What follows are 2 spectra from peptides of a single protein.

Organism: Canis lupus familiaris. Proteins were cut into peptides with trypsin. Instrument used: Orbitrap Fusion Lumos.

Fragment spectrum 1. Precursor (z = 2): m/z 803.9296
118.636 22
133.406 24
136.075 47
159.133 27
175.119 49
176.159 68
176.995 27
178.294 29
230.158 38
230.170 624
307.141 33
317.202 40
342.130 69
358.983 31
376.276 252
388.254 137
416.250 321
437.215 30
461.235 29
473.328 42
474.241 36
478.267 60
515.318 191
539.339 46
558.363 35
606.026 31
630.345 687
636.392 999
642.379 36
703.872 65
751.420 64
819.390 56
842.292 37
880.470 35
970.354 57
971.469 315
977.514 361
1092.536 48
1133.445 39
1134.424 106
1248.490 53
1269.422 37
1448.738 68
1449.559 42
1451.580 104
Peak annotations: y1 +K(+229.16) = 376.28, y2 +Y = 539.34, y3 +P = 636.39, y4 +D = 751.42, y5 +E = 880.47, y6 +P = 977.51, y7 +D = 1092.54, b1 +(+229.16)-W = 416.25, b2 +V = 515.32, b3 +D = 630.35, b6 +PED = 971.47, a1 = 388.25, int. DPE = 342.13, Y immonium = 136.08, whole tag = 230.17
Putative peptide: (+229.16)-WVDPEDPYK(+229.16)
Probability correct: 99%

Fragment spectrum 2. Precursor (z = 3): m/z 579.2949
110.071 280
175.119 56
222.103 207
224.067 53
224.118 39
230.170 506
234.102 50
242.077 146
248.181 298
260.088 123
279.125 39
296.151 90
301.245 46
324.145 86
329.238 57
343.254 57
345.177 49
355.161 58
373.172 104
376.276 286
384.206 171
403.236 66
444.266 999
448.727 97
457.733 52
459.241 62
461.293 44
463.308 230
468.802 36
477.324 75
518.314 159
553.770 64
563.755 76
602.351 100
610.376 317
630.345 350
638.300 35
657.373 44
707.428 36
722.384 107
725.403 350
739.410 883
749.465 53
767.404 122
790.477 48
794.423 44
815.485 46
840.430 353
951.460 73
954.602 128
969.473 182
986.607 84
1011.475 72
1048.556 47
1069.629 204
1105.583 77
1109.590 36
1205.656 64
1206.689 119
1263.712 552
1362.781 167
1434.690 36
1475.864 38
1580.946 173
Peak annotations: y1 +K(+229.16) = 376.28, y2 +S = 463.31, y3 +F = 610.38, y4 +D = 725.40, y5 +N(+0.98) = 840.43, y6 +E = 969.47, y7++ +H = 553.77, b1 +(+229.16)-V = 329.24, b2 +D = 444.27, b3 +W = 630.35, b4 +H = 767.40, b4++ = 384.21, b5++ +E = 448.73, b6 +N(+0.98) = 1011.48, b7++ +D = 563.76, y6-H2O = 951.46, y8-NH3++ = 638.30, a1 = 301.25, a3 = 602.35, a4 = 739.41, int. WH-CO = 296.15, int. WH = 324.15, H immonium = 110.07, whole tag = 230.17
Putative peptide: (+229.16)-VDWHEN(+0.98)DFSK(+229.16)
Probability correct: 99%

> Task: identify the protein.
Acetyl-CoA carboxylase 1 (ACACA, A0A8C0RX08).